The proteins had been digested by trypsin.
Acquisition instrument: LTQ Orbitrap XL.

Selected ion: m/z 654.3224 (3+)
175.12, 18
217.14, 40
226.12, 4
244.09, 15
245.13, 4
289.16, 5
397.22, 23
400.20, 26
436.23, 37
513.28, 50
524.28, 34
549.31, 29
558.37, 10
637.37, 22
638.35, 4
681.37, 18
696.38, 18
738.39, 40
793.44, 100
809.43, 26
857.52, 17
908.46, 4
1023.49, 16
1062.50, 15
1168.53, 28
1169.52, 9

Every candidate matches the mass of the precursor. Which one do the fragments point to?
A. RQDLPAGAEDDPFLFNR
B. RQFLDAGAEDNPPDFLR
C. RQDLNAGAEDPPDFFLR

A
Count the b and y ions that match: 15 for A, 1 for B and 3 for C.

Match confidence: 99%
Peak assignments: 793.44 = y6 | 513.28 = b4 | 738.39 = b7 | 436.23 = y3 | 549.31 = y4 | 1168.53 = b11 | 400.20 = b3 | 809.43 = b8 | 397.22 = y6++ | 175.12 = y1 | 696.38 = y5 | 681.37 = b6 | 1023.49 = y8 | 244.09 = int QD | 289.16 = y2 | 245.13 = int PF | 908.46 = y7 | 226.12 = int PAG